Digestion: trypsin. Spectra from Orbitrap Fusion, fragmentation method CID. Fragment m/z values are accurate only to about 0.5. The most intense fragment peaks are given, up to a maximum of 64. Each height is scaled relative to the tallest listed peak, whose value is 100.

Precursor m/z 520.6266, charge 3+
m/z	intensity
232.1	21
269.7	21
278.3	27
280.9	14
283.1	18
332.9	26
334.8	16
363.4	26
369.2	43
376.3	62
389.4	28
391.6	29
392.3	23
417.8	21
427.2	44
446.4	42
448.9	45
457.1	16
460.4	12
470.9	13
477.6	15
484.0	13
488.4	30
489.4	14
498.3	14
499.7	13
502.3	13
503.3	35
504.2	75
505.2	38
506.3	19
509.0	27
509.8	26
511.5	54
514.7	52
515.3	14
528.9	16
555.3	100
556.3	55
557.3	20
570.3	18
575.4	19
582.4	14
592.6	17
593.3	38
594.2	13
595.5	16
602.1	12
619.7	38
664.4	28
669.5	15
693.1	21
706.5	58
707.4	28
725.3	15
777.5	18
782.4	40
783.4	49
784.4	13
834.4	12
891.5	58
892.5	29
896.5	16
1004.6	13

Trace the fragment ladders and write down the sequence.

Converting the precursor at m/z 520.6266 (3+) to neutral mass gives 1558.858 Da.

y series, reading in from the C-terminus, initial value water plus a proton (19.018):
y1 376.3: +357.3 = K(+229.16)
y2 504.2: +127.9 = Q
y3 664.4: +160.2 = C(+57.02)
y4 777.5: +113.1 = L/I
y5 891.5: +114.0 = N
y6 1004.6: +113.1 = L/I
How far from the last y ion to MH+? 555.3 = a mass that would fit Y + Y, after taking off the terminal +229.16

Take a proton (1.007) as the start and read the b series from the N-terminus:
b? 669.5: +668.5 = unidentified residues
b? 783.4: +113.9 = N
b? 896.5: +113.1 = L/I
The gap from the last b ion to the whole peptide (MH+, less water) is 645.4, which corresponds to unidentified residues

Result: [555.3 Da]LNLC(+57.02)QK(+229.16), incomplete where a mass is shown. Each L may be isoleucine.

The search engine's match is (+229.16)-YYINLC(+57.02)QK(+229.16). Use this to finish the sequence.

(+229.16)-YY accounts for the 555.3 gap (calc. 555.290).
The peptide's calculated mass is 1558.858 Da.

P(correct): 99%
Labelled peaks: 504.2 = y2; 376.3 = y1; 891.5 = y5; 514.7 = p-H2O³⁺; 783.4 = b4; 448.9 = b5²⁺; 446.4 = y5²⁺; 503.3 = y6²⁺; 892.5 = y5 isotope; 664.4 = y3; 389.4 = y4²⁺; 332.9 = y3²⁺; 392.3 = b4²⁺; 777.5 = y4; 528.9 = b6²⁺; 896.5 = b5; 669.5 = b3; 784.4 = b4 isotope; 1004.6 = y6